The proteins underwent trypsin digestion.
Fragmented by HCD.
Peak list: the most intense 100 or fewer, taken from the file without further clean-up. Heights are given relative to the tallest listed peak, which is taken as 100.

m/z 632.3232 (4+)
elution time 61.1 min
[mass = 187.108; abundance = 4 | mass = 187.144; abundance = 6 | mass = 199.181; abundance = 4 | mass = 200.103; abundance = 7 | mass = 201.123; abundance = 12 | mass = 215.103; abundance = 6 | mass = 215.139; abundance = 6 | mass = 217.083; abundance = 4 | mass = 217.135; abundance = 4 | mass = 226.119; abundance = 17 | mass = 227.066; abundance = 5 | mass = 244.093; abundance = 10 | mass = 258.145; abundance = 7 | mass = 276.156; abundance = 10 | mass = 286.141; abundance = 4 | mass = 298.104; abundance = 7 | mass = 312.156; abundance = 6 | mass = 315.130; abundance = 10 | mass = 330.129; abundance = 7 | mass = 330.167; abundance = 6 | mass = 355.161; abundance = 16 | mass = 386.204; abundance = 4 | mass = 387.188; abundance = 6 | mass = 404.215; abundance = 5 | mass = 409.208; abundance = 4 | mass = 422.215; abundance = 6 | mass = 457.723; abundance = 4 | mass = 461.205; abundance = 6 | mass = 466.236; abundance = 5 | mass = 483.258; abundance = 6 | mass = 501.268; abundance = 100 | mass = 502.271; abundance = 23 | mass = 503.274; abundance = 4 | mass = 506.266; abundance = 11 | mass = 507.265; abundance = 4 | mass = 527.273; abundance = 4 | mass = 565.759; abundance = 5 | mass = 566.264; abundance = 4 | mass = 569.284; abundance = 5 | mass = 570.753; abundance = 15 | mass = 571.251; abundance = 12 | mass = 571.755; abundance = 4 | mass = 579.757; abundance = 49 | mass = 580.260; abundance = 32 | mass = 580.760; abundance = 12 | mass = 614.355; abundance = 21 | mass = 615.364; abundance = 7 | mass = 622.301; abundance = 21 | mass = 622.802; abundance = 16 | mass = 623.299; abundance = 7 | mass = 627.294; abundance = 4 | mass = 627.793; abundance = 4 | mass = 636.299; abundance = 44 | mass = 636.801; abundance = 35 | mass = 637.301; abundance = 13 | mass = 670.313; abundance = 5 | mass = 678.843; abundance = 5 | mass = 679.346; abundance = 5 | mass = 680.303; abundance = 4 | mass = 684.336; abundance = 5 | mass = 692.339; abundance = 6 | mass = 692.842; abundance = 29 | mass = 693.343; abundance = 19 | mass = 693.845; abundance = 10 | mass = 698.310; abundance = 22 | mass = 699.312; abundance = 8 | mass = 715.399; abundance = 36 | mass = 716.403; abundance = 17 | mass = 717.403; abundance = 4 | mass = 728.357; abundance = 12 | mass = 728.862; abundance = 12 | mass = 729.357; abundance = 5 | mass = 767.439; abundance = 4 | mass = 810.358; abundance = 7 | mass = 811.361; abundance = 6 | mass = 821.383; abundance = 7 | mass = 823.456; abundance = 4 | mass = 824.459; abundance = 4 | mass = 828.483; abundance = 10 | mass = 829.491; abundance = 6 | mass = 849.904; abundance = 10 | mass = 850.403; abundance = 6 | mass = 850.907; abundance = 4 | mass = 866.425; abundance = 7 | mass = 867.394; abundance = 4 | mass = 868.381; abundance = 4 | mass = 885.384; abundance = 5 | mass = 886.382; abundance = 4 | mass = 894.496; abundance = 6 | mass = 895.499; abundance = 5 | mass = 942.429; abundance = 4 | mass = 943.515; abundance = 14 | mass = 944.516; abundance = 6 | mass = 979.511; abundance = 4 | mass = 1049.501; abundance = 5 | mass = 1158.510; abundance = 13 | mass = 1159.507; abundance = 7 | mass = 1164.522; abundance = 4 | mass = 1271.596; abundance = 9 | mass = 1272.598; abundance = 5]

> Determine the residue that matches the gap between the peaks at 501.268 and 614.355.
For a gap of 113.087, the match is leucine or isoleucine (L/I), with residue mass 113.084.

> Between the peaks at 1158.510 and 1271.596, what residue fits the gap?
A difference of 113.086 is observed; it matches leucine or isoleucine (L/I), residue mass 113.084.

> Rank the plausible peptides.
{"KTDSEHPFSEILAQDLTLPQEK": "confident"}

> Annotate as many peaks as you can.
internal-LT-CO 187.144; internal-AQ 200.103; internal-LT 215.139; internal-TD 217.083; internal-PQ 226.119; internal-QD 244.093; y2-H2O 258.145; y2 276.156; internal-SEI-H2O 312.156; internal-AQD 315.130; internal-SEI 330.167; internal-PQE 355.161; y3-H2O 386.204; y3-NH3 387.188; y3 404.215; internal-PFSE 461.205; y4-H2O 483.258; y4 501.268; y4 M+1 502.271; y4 M+2 503.274; b10-H2O²⁺ 570.753; b10-H2O²⁺ M+1 571.251; b10-H2O²⁺ M+2 571.755; b10²⁺ 579.757; b10²⁺ M+1 580.260; b10²⁺ M+2 580.760; y5 614.355; y5 M+1 615.364; b11-H2O²⁺ 627.294; b11-H2O²⁺ M+1 627.793; b11²⁺ 636.299; b11²⁺ M+1 636.801; b11²⁺ M+2 637.301; a6 670.313; b6-H2O 680.303; b12-NH3²⁺ 684.336; b12²⁺ 692.842; b12²⁺ M+1 693.343; b12²⁺ M+2 693.845; b6 698.310; b6 M+1 699.312; y6 715.399; y6 M+1 716.403; y6 M+2 717.403; b13²⁺ 728.357; b13²⁺ M+1 728.862; b13²⁺ M+2 729.357; y7 828.483; y7 M+1 829.491; b15²⁺ 849.904; b15²⁺ M+1 850.403; b15²⁺ M+2 850.907; b8 942.429; y8 943.515; y8 M+1 944.516; b10 1158.510; b10 M+1 1159.507; b11 1271.596; b11 M+1 1272.598
Another precursor seems to contribute: VDDIEWPFDK (2+, m/z 632.30): b2 215.103; b3 330.129; y3 409.208; y5 692.339; y6 821.383; y8 1049.501; y9 1164.522